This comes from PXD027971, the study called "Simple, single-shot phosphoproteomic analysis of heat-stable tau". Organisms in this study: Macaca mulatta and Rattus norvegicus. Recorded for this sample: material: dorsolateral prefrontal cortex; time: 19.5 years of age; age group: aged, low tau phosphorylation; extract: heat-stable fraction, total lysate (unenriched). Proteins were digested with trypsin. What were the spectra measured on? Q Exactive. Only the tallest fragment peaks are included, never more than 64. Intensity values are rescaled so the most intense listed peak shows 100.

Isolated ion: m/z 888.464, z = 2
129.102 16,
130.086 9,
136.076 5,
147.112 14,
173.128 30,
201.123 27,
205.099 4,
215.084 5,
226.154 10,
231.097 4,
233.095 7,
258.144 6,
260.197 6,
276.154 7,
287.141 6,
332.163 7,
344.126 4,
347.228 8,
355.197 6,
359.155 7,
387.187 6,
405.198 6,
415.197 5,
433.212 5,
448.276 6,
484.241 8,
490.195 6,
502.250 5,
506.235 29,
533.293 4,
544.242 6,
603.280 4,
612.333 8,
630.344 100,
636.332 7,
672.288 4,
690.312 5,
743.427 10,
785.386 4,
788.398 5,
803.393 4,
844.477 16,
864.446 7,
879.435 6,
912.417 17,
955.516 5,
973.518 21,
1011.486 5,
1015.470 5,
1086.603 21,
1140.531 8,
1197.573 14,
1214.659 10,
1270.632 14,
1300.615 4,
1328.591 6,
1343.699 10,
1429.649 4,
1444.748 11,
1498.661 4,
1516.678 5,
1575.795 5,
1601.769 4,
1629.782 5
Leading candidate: SIMTEQLETIPKEEK [good]
PTMs: none; Formula: C76H130N18O28S; Theoretical neutral mass: 1774.9023 Da; Backbone bonds with an ion: 13 of 14; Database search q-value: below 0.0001
Matched peaks:
* 129.102 = y1-18
* 130.086 = y1-17
* 147.112 = y1
* 173.128 = a2
* 201.123 = b2
* 205.099 = int MT-28
* 215.084 = int MT-18
* 226.154 = int PK
* 231.097 = int TE
* 233.095 = int MT
* 258.144 = y2-18
* 276.154 = y2
* 332.163 = b3
* 355.197 = int PKE
* 359.155 = int TEQ
* 387.187 = y3-18
* 405.198 = y3
* 415.197 = b4-18
* 433.212 = b4
* 484.241 = int PKEE
* 490.195 = int MTEQ
* 533.293 = y4
* 544.242 = b5-18
* 612.333 = y5-18
* 630.344 = y5
* 690.312 = b6
* 743.427 = y6
* 785.386 = b7-18
* 788.398 = y13^2
* 803.393 = b7
* 844.477 = y7
* 955.516 = y8-18
* 973.518 = y8
* 1015.470 = b9-18
* 1086.603 = y9
* 1214.659 = y10
* 1343.699 = y11
* 1444.748 = y12
* 1575.795 = y13